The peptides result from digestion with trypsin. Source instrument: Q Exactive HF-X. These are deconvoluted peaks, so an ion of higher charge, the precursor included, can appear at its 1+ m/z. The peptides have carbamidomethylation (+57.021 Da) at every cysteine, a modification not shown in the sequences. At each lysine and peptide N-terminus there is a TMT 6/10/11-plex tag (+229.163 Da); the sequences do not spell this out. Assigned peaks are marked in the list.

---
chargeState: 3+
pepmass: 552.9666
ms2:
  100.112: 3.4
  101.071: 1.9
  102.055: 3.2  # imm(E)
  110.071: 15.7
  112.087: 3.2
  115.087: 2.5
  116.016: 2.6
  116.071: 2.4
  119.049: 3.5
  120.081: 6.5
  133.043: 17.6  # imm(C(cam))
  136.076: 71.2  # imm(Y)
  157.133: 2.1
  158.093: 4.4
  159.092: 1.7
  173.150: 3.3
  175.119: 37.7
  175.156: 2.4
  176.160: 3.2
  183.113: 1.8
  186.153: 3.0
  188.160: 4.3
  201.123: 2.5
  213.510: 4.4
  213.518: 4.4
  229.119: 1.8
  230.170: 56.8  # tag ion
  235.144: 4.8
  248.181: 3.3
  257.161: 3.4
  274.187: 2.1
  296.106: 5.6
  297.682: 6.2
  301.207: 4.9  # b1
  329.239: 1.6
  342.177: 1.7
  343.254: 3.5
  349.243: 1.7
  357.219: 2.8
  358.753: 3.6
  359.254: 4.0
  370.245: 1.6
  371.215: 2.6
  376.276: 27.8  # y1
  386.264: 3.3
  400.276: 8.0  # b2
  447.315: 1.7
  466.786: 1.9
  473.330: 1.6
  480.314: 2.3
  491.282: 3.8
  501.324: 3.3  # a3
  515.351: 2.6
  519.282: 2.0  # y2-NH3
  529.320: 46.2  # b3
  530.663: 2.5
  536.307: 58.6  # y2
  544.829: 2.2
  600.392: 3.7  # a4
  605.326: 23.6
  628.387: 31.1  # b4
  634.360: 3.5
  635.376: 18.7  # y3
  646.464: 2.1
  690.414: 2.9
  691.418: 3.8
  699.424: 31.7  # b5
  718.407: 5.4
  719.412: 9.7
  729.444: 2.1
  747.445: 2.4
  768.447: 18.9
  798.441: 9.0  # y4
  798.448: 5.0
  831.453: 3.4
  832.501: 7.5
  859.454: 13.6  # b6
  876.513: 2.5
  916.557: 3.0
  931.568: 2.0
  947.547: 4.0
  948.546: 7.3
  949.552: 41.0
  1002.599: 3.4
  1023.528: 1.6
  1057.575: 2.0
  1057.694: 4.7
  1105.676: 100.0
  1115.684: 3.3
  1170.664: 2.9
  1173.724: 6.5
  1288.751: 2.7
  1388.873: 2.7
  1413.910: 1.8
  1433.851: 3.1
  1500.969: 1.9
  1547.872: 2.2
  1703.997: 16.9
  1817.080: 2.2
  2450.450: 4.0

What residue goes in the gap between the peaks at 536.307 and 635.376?
Spacing 99.069 -> valine (V), residue mass 99.068.

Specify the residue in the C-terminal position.
That is lysine (K).

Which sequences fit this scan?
{"AVEVACYVCK": "confident, 99%"}

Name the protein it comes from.
Dual specificity mitogen-activated protein kinase kinase 4 (MAP2K4, P45985), residues 374 to 383.

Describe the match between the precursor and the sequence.
Using the theoretical m/z of 552.9666, one obtains an error of -0.1 ppm.

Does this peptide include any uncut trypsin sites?
Zero missed sites.